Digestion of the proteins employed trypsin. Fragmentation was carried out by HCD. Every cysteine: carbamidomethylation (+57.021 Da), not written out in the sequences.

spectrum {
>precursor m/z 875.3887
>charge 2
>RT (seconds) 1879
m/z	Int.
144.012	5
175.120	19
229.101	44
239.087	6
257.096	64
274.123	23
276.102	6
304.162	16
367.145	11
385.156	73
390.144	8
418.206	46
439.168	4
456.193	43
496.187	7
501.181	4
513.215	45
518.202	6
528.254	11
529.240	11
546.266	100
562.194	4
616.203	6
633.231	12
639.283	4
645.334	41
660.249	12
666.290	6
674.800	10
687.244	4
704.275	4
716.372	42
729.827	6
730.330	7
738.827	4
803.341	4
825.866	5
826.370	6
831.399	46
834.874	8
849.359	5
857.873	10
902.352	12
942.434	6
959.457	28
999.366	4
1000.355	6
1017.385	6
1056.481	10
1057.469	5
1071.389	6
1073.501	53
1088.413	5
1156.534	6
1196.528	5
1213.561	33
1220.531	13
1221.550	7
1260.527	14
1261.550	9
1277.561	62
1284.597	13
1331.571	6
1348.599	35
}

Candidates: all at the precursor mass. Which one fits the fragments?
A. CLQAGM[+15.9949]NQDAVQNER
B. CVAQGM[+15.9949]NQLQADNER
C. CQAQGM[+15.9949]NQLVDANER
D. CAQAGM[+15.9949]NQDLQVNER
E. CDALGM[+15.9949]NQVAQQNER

Option: A; peptide: CLQAGM[+15.9949]NQDAVQNER. Matched fragment ions of the b and y series: 16 for A, 3 for B, 4 for C, 4 for D and 4 for E.

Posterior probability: 99%
Fragment assignments: 546.27 (y4); 385.16 (b3-NH3); 1277.56 (y11); 1073.50 (y9); 831.40 (y7); 418.21 (y3); 513.22 (b5-NH3); 456.19 (b4-NH3); 716.37 (y6); 645.33 (y5); 1348.60 (y12); 1213.56 (y11-CH4SO); 959.46 (y8); 274.12 (b2); 175.12 (y1); 304.16 (y2); 1260.53 (y11-NH3); 1220.53 (y10); 1284.60 (y12-CH4SO); 902.35 (b8-NH3); 660.25 (b6-NH3); 528.25 (y4-H2O); 529.24 (y4-NH3); 674.80 (y12(2+)); 1056.48 (y9-NH3); 390.14 (internal-M[+15.9949]NQ); 730.33 (y13-H2O(2+) iso1); 942.43 (y8-NH3); 276.10 (internal-AGM[+15.9949]); 666.29 (y12-NH3(2+)); 729.83 (y13-H2O(2+)); 1156.53 (y10-CH4SO); 1331.57 (y12-NH3); 1017.39 (b9-NH3); 1088.41 (b10-NH3); 738.83 (y13(2+)); 639.28 (y11(2+))